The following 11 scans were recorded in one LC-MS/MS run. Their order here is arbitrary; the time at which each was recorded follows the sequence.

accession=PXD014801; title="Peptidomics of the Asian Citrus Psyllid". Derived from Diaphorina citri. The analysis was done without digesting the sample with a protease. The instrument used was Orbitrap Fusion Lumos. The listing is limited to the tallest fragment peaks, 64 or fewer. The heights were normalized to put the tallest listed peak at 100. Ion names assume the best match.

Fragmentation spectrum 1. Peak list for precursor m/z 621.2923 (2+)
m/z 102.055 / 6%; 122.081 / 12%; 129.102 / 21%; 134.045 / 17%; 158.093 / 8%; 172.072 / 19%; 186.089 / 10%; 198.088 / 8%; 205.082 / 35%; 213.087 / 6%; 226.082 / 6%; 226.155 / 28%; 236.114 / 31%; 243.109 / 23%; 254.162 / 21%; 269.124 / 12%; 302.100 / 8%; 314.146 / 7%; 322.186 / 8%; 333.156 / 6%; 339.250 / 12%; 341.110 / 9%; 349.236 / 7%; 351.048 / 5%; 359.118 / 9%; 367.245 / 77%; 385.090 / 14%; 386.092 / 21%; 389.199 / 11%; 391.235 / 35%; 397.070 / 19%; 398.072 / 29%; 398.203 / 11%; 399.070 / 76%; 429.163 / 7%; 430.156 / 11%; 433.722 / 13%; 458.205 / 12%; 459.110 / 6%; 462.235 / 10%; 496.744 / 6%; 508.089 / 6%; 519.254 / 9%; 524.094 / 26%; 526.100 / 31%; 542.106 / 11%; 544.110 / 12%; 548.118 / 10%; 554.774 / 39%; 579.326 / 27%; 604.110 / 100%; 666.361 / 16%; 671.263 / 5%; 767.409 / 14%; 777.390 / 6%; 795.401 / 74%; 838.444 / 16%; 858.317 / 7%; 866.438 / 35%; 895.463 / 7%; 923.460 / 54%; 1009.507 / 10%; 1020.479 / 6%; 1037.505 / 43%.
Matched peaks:
| m/z | ion |
|---|---|
| 134.05 | y(1) |
| 205.08 | y(2) |
| 254.16 | b(2) |
| 367.25 | b(3) |
| 579.33 | b(5) |
| 666.36 | b(6) |
| 795.40 | b(7) |
| 398.20 | b(7)++ |
| 866.44 | b(8) |
| 433.72 | b(8)++ |
| 923.46 | b(9) |
| 462.24 | b(9)++ |
| 1037.51 | b(10) |
| 519.25 | b(10)++ |
| 554.77 | b(11)++ |
| 302.10 | y(3)-NH3 |
| 359.12 | y(4)-NH3 |
| 430.16 | y(5)-NH3 |
| 858.32 | y(9)-NH3 |
| 349.24 | b(3)-H2O |
| 777.39 | b(7)-H2O |
| 389.20 | b(7)-H2O++ |
| 1020.48 | b(10)-NH3 |
| 339.25 | a(3) |
| 767.41 | a(7) |
| 838.44 | a(8) |
| 895.46 | a(9) |
| 1009.51 | a(10) |
| 158.09 | internal NA-CO |
| 172.07 | internal GN |
| 186.09 | internal NA |
| 213.09 | internal PD |
| 243.11 | internal AGN |
| 314.15 | internal AGNA |
| 429.16 | internal PDSE |
| 102.06 | imm E |
Best match: RPIPDSEAGNAD (confidence 99%)
Elution time: 17.4 minutes

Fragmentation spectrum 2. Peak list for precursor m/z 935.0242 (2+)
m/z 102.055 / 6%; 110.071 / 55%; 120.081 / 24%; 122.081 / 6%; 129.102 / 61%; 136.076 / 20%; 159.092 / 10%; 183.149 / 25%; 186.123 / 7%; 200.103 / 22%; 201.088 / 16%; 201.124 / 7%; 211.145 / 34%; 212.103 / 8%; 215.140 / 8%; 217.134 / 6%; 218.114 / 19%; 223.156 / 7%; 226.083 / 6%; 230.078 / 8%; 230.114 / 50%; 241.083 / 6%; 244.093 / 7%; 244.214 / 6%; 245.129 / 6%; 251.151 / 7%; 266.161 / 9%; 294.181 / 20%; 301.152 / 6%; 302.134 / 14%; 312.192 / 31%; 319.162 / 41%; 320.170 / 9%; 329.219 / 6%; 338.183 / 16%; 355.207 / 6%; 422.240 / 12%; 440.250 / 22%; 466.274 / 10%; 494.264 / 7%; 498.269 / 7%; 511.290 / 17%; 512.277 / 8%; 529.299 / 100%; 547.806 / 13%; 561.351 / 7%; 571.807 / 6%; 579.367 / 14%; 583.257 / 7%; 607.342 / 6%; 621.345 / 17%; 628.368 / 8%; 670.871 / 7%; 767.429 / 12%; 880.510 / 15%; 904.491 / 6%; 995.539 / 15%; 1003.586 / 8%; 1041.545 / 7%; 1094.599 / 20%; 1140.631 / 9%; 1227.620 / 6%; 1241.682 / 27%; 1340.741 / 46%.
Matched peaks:
| m/z | ion |
|---|---|
| 218.11 | y(2) |
| 319.16 | y(3) |
| 529.30 | y(5) |
| 628.37 | y(6) |
| 201.12 | b(2) |
| 338.18 | b(3) |
| 466.27 | b(4) |
| 579.37 | b(5) |
| 767.43 | b(7) |
| 880.51 | b(8) |
| 995.54 | b(9) |
| 498.27 | b(9)++ |
| 1094.60 | b(10) |
| 547.81 | b(10)++ |
| 1241.68 | b(11) |
| 621.35 | b(11)++ |
| 1340.74 | b(12) |
| 670.87 | b(12)++ |
| 200.10 | y(2)-H2O |
| 201.09 | y(2)-NH3 |
| 301.15 | y(3)-H2O |
| 302.13 | y(3)-NH3 |
| 511.29 | y(5)-H2O |
| 512.28 | y(5)-NH3 |
| 320.17 | b(3)-H2O |
| 561.35 | b(5)-H2O |
| 183.15 | internal PL-CO |
| 211.15 | internal PL |
| 212.10 | internal TQ-H2O |
| 215.14 | internal LT |
| 223.16 | internal LH-CO |
| 230.11 | internal TQ |
| 251.15 | internal LH |
| 266.16 | internal HK |
| 294.18 | internal PLT-H2O |
| 312.19 | internal PLT |
| 440.25 | internal PLTQ |
| 110.07 | imm H |
| 120.08 | imm F |
Best match: SLHKLGMIDVFVPLTQA (confidence 99%)
Elution time: 49.4 minutes

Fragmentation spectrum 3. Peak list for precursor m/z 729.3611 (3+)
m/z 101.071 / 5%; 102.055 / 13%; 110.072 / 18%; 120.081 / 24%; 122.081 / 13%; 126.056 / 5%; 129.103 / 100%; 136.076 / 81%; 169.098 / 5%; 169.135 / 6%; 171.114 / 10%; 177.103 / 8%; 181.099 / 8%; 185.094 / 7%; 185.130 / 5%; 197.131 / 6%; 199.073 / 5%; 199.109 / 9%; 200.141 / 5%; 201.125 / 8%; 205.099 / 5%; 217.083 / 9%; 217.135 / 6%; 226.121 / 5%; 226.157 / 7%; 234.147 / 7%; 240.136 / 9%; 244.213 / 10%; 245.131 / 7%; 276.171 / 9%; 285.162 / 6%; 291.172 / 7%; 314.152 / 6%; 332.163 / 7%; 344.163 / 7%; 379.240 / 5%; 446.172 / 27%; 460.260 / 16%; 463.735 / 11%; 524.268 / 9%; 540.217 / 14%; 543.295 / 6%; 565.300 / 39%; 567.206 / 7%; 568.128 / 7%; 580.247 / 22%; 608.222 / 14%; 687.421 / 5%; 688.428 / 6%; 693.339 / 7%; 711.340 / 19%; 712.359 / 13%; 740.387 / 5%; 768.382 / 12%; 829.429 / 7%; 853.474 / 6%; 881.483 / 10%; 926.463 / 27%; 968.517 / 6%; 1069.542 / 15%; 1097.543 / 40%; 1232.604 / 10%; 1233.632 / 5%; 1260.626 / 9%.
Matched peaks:
| m/z | ion |
|---|---|
| 234.15 | y(2) |
| 565.30 | y(5) |
| 829.43 | y(7) |
| 926.46 | y(8) |
| 463.74 | y(8)++ |
| 205.10 | b(2) |
| 524.27 | b(4) |
| 768.38 | b(6) |
| 881.48 | b(7) |
| 968.52 | b(8) |
| 1097.54 | b(9) |
| 1260.63 | b(10) |
| 711.34 | y(6)-NH3 |
| 177.10 | a(2) |
| 853.47 | a(7) |
| 314.15 | internal PSF-H2O |
| 332.16 | internal PSF |
| 460.26 | internal PSFK |
| 102.06 | imm E |
| 120.08 | imm F |
| 136.08 | imm Y |
Best match: GFYRPFISEYPTYPSFKS (confidence 99%)
Elution time: 40.6 minutes

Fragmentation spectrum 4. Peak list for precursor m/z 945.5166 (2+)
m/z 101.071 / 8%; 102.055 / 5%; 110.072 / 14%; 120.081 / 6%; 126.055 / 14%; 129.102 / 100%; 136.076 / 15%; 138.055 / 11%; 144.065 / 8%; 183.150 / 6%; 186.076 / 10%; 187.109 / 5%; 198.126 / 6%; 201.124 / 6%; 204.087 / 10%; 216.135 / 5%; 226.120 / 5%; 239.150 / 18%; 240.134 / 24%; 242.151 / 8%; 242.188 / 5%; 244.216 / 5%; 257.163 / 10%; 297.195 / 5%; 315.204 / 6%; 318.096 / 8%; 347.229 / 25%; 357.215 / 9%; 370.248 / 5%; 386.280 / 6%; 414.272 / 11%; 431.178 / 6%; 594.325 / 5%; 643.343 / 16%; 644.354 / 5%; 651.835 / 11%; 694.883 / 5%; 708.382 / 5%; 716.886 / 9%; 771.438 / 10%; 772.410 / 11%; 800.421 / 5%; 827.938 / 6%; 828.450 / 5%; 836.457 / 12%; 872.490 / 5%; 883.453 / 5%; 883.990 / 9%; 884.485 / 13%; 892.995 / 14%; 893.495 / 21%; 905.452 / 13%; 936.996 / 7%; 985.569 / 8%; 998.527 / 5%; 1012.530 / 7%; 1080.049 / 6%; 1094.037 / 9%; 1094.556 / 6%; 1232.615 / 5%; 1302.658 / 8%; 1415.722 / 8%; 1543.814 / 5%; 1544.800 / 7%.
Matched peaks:
| m/z | ion |
|---|---|
| 347.23 | y(3) |
| 905.45 | y(8) |
| 216.14 | b(2) |
| 315.20 | b(3) |
| 414.27 | b(4) |
| 643.34 | b(6) |
| 771.44 | b(7) |
| 872.49 | b(8) |
| 985.57 | b(9) |
| 594.33 | b(11)++ |
| 1302.66 | b(12) |
| 651.84 | b(12)++ |
| 1415.72 | b(13) |
| 708.38 | b(13)++ |
| 1543.81 | b(14) |
| 772.41 | b(14)++ |
| 836.46 | b(15)++ |
| 893.00 | b(16)++ |
| 201.12 | y(2)-H2O |
| 800.42 | y(7)-H2O |
| 198.13 | b(2)-H2O |
| 297.20 | b(3)-H2O |
| 827.94 | b(15)-NH3++ |
| 883.99 | b(16)-H2O++ |
| 884.49 | b(16)-NH3++ |
| 386.28 | a(4) |
| 937.00 | prec-NH3++ |
| 318.10 | internal SDD |
| 370.25 | internal LQK |
| 431.18 | internal LSDD |
| 101.07 | imm Q |
| 893.50 | b(16)++ 13C |
Best match: KSVVNDKTLSDDLQKLS (confidence 99%)
Elution time: 33.5 minutes

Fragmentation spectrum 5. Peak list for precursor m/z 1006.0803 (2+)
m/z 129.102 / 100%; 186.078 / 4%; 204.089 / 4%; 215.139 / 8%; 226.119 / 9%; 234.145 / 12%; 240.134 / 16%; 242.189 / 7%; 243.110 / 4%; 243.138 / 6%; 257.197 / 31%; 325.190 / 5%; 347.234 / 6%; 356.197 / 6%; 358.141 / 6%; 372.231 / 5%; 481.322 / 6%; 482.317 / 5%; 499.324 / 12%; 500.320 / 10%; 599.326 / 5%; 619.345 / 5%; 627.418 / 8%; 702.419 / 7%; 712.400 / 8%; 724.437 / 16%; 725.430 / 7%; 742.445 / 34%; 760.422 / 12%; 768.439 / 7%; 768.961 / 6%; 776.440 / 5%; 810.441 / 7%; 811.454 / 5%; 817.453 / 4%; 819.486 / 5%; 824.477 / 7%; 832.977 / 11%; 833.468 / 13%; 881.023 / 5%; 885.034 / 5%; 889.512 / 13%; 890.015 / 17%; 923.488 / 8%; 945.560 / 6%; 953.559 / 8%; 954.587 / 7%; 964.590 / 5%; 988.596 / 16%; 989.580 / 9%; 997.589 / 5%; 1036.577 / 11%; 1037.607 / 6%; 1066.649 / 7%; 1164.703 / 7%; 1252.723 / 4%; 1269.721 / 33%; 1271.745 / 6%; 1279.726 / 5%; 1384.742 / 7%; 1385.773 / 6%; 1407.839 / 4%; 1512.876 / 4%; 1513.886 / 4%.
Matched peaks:
| m/z | ion |
|---|---|
| 234.15 | y(2) |
| 347.23 | y(3) |
| 702.42 | y(6) |
| 817.45 | y(7) |
| 1269.72 | y(11) |
| 1384.74 | y(12) |
| 885.03 | y(15)++ |
| 243.14 | b(2) |
| 499.32 | b(4) |
| 627.42 | b(5) |
| 742.45 | b(6) |
| 712.40 | b(12)++ |
| 776.44 | b(13)++ |
| 832.98 | b(14)++ |
| 889.51 | b(15)++ |
| 953.56 | b(16)++ |
| 481.32 | b(4)-H2O |
| 724.44 | b(6)-H2O |
| 725.43 | b(6)-NH3 |
| 215.14 | a(2) |
| 325.19 | internal PQV |
| 500.32 | internal KKKD |
| 890.02 | b(15)++ 13C |
Best match: LEKKKDPQVKDNQLLKS (confidence 99%)
Elution time: 19.4 minutes

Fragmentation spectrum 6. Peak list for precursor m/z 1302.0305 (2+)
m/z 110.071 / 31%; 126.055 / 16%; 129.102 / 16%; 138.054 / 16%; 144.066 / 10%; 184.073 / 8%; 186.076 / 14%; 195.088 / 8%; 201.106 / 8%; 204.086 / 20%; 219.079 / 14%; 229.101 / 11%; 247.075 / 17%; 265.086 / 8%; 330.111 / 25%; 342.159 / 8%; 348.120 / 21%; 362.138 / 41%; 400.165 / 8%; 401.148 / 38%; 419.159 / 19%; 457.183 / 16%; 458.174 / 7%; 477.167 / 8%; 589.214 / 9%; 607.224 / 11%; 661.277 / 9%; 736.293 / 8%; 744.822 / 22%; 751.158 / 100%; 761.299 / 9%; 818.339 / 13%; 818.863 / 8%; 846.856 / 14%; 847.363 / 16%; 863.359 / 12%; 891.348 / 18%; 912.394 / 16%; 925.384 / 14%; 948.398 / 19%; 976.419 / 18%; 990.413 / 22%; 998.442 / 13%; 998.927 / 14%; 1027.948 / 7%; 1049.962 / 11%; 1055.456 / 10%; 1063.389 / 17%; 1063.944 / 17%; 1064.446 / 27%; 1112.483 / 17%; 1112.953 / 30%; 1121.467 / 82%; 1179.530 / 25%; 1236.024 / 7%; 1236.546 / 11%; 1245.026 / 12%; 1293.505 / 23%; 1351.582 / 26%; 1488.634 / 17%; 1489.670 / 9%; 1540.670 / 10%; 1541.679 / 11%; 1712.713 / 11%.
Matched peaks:
| m/z | ion |
|---|---|
| 265.09 | y(2) |
| 362.14 | y(3) |
| 477.17 | y(4) |
| 761.30 | y(6) |
| 1540.67 | y(13) |
| 1712.71 | y(15) |
| 925.38 | y(16)++ |
| 998.93 | y(17)++ |
| 247.08 | b(2) |
| 348.12 | b(3) |
| 419.16 | b(4) |
| 607.22 | b(6) |
| 891.35 | b(8) |
| 1063.39 | b(10) |
| 990.41 | b(18)++ |
| 1063.94 | b(19)++ |
| 1121.47 | b(20)++ |
| 1236.02 | y(22)-NH3++ |
| 330.11 | b(3)-H2O |
| 401.15 | b(4)-H2O |
| 589.21 | b(6)-H2O |
| 736.29 | b(7)-H2O |
| 1055.46 | b(19)-NH3++ |
| 1112.95 | b(20)-NH3++ |
| 219.08 | a(2) |
| 863.36 | a(8) |
| 1293.51 | prec-NH3++ |
| 195.09 | internal HG |
| 201.11 | internal PM-CO |
| 229.10 | internal PM |
| 342.16 | internal GFH |
| 457.18 | internal FHGD |
| 110.07 | imm H |
| 1064.45 | b(19)++ 13C |
| 1541.68 | y(13) 13C |
Best match: DMTAMGFHGDTFNRGFGHFDPMD (confidence 98%)
Elution time: 41.3 minutes

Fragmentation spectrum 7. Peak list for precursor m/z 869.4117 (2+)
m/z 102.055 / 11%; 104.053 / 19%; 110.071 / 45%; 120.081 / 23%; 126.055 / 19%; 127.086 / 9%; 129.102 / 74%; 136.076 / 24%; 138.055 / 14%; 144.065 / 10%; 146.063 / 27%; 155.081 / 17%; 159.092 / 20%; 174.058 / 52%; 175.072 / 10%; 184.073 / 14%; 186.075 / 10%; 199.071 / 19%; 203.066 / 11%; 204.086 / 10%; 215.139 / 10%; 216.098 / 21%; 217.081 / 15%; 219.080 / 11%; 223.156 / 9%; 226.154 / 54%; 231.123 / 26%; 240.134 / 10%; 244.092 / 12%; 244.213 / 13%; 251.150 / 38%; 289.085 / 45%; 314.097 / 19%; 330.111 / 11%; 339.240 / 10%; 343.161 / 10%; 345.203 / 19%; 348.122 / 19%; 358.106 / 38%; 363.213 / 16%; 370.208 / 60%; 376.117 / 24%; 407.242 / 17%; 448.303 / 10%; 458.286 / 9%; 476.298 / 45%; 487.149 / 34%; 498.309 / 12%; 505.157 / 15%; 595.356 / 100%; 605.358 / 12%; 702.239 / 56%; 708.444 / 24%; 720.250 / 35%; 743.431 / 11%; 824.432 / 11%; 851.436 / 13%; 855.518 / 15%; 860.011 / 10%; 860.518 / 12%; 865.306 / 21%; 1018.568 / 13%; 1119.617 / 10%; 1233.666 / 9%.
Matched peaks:
| m/z | ion |
|---|---|
| 370.21 | y(3) |
| 498.31 | y(4) |
| 595.36 | y(5) |
| 708.44 | y(6) |
| 855.52 | y(7) |
| 1018.57 | y(8) |
| 1119.62 | y(9) |
| 1233.67 | y(10) |
| 174.06 | b(1) |
| 289.09 | b(2) |
| 376.12 | b(3) |
| 505.16 | b(4) |
| 720.25 | b(6) |
| 102.06 | y(1)-H2O |
| 215.14 | y(2)-H2O |
| 358.11 | b(3)-H2O |
| 487.15 | b(4)-H2O |
| 702.24 | b(6)-H2O |
| 865.31 | b(7)-H2O |
| 146.06 | a(1) |
| 348.12 | a(3) |
| 175.07 | internal DS-CO |
| 199.07 | internal SE-H2O |
| 203.07 | internal DS |
| 216.10 | internal NT |
| 217.08 | internal SE |
| 223.16 | internal HL-CO |
| 226.15 | internal PK |
| 244.09 | internal EN |
| 251.15 | internal HL |
| 339.24 | internal LPK |
| 363.21 | internal PKH |
| 476.30 | internal LPKH |
| 104.05 | imm M |
| 110.07 | imm H |
| 120.08 | imm F |
| 136.08 | imm Y |
Best match: (+42.01)-MDSENTYFLPKHLT (confidence 99%)
Elution time: 39.7 minutes

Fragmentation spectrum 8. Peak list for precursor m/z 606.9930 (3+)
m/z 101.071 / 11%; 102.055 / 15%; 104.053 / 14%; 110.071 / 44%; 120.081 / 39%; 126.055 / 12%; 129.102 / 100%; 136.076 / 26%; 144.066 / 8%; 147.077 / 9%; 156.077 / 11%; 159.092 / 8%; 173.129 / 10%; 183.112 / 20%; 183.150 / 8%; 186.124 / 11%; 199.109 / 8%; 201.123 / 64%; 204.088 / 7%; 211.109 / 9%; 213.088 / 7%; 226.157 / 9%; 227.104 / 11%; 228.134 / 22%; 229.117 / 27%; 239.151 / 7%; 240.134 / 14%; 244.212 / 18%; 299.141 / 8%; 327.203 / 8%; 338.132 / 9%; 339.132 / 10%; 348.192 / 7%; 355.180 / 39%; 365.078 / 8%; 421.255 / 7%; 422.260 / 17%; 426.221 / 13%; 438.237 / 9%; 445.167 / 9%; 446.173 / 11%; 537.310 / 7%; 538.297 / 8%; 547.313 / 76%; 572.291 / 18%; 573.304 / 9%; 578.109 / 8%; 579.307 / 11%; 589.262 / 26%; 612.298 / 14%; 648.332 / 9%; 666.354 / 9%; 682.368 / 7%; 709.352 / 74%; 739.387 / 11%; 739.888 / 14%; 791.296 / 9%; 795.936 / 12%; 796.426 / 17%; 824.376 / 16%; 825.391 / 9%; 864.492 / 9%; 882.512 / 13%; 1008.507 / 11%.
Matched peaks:
| m/z | ion |
|---|---|
| 156.08 | y(1) |
| 426.22 | y(3) |
| 612.30 | y(4) |
| 709.35 | y(5) |
| 355.18 | y(5)++ |
| 824.38 | y(6) |
| 1008.51 | y(8) |
| 682.37 | y(11)++ |
| 739.39 | y(12)++ |
| 795.94 | y(13)++ |
| 229.12 | b(2) |
| 882.51 | b(8) |
| 211.11 | b(2)-H2O |
| 438.24 | b(4)-H2O |
| 537.31 | b(5)-H2O |
| 538.30 | b(5)-NH3 |
| 666.35 | b(6)-NH3 |
| 864.49 | b(8)-H2O |
| 102.06 | a(1) |
| 201.12 | a(2) |
| 327.20 | internal VLN |
| 101.07 | imm Q |
| 110.07 | imm H |
| 159.09 | imm W |
| 739.89 | y(12)++ 13C |
Best match: EVLNVQKAIDPWNRH (confidence 99%)
Elution time: 35.7 minutes

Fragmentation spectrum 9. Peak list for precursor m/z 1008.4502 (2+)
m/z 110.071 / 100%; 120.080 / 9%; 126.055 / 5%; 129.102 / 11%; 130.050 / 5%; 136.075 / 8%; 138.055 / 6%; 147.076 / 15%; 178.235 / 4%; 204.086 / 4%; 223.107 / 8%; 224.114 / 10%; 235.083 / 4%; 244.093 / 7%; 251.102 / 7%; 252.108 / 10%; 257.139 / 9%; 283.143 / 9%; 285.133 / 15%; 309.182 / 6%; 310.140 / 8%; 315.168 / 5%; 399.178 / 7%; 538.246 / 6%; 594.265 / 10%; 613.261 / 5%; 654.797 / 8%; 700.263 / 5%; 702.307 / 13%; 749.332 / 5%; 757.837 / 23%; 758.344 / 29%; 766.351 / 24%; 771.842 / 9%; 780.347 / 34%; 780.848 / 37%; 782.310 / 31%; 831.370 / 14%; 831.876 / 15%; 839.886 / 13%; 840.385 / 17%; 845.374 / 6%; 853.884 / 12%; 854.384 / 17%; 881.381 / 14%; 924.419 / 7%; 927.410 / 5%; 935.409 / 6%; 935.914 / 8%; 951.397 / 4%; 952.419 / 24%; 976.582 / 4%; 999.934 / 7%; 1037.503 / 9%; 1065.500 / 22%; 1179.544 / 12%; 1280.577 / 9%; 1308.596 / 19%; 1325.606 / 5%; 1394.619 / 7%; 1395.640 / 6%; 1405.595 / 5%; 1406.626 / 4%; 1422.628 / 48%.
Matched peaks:
| m/z | ion |
|---|---|
| 147.08 | y(1) |
| 310.14 | y(2) |
| 594.27 | y(4) |
| 951.40 | y(7) |
| 251.10 | b(2) |
| 538.25 | b(4) |
| 782.31 | b(6) |
| 881.38 | b(7) |
| 952.42 | b(8) |
| 1065.50 | b(9) |
| 1179.54 | b(10) |
| 1308.60 | b(11) |
| 654.80 | b(11)++ |
| 1422.63 | b(12) |
| 780.35 | b(13)++ |
| 853.88 | b(14)++ |
| 935.41 | b(15)++ |
| 130.05 | y(1)-NH3 |
| 1405.60 | b(12)-NH3 |
| 771.84 | b(13)-NH3++ |
| 845.37 | b(14)-NH3++ |
| 223.11 | a(2) |
| 924.42 | a(8) |
| 1037.50 | a(9) |
| 999.93 | prec-NH3++ |
| 224.11 | internal NH-CO |
| 244.09 | internal NE |
| 252.11 | internal NH |
| 257.14 | internal HF-CO |
| 285.13 | internal HF |
| 399.18 | internal NHF |
| 110.07 | imm H |
| 120.08 | imm F |
| 136.08 | imm Y |
| 780.85 | b(13)++ 13C |
| 854.38 | b(14)++ 13C |
| 935.91 | b(15)++ 13C |
Best match: SYMREDVALNENHFYQ (confidence 99%)
Elution time: 30.3 minutes

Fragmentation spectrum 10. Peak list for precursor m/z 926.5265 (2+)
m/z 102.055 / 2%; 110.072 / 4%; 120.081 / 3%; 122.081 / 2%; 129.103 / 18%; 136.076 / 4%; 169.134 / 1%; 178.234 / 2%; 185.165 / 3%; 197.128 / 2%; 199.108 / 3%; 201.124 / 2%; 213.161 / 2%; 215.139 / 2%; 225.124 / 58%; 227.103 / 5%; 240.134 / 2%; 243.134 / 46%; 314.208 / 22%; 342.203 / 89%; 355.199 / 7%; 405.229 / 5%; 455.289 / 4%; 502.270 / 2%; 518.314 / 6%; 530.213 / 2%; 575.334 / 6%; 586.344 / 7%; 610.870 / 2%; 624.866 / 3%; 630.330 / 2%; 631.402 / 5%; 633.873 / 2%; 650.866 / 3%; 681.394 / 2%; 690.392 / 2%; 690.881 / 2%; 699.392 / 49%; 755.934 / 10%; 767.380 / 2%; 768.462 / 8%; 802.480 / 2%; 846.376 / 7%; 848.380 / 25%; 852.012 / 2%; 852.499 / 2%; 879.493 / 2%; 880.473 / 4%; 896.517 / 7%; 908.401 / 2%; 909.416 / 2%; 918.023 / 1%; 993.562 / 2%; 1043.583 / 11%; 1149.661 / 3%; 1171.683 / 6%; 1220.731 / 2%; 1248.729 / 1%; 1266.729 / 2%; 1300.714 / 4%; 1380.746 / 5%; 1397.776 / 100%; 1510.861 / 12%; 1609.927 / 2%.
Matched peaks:
| m/z | ion |
|---|---|
| 405.23 | y(3) |
| 518.31 | y(4) |
| 631.40 | y(5) |
| 768.46 | y(6) |
| 896.52 | y(7) |
| 1043.58 | y(8) |
| 1171.68 | y(9) |
| 586.34 | y(9)++ |
| 1300.71 | y(10) |
| 650.87 | y(10)++ |
| 1397.78 | y(11) |
| 699.39 | y(11)++ |
| 1510.86 | y(12) |
| 755.93 | y(12)++ |
| 1609.93 | y(13) |
| 243.13 | b(2) |
| 342.20 | b(3) |
| 455.29 | b(4) |
| 802.48 | b(13)++ |
| 852.01 | b(14)++ |
| 879.49 | y(7)-NH3 |
| 1380.75 | y(11)-NH3 |
| 690.39 | y(11)-H2O++ |
| 690.88 | y(11)-NH3++ |
| 225.12 | b(2)-H2O |
| 102.06 | a(1) |
| 215.14 | a(2) |
| 314.21 | a(3) |
| 918.02 | prec-NH3++ |
| 185.17 | internal LV-CO |
| 199.11 | internal PE-CO |
| 213.16 | internal LV |
| 227.10 | internal PE |
| 355.20 | internal PEK |
| 502.27 | internal PEKF |
| 630.33 | internal PEKFQ |
| 110.07 | imm H |
| 120.08 | imm F |
Best match: (+42.01)-SLVIPEKFQHILRVM (confidence 99%)
Elution time: 51.6 minutes

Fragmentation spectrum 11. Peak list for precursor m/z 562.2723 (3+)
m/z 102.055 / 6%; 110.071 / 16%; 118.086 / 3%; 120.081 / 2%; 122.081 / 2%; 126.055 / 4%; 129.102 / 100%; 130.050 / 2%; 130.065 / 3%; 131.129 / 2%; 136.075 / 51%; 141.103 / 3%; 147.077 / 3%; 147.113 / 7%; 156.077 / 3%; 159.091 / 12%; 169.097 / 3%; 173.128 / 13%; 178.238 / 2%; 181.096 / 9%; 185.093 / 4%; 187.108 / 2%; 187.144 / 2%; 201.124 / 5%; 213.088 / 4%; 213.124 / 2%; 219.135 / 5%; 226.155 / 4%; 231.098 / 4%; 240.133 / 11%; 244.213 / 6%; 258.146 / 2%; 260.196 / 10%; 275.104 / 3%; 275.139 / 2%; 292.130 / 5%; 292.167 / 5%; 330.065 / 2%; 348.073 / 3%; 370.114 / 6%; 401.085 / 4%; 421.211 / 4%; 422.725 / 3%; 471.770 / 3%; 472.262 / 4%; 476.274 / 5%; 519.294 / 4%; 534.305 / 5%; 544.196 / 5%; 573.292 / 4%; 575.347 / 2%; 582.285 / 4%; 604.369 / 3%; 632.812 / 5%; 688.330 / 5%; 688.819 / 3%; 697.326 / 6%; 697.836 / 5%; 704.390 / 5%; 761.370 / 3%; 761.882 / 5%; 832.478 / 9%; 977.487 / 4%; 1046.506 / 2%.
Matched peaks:
| m/z | ion |
|---|---|
| 118.09 | y(1) |
| 219.14 | y(2) |
| 476.27 | y(4) |
| 604.37 | y(5) |
| 977.49 | y(8) |
| 582.29 | y(9)++ |
| 632.81 | y(10)++ |
| 697.33 | y(11)++ |
| 761.37 | y(12)++ |
| 292.17 | b(2) |
| 421.21 | b(3) |
| 201.12 | y(2)-H2O |
| 422.73 | y(7)-H2O++ |
| 688.33 | y(11)-H2O++ |
| 688.82 | y(11)-NH3++ |
| 275.14 | b(2)-NH3 |
| 102.06 | imm E |
| 136.08 | imm Y |
| 159.09 | imm W |
Best match: YKETWDEEKKETV (confidence 99%)
Elution time: 21.5 minutes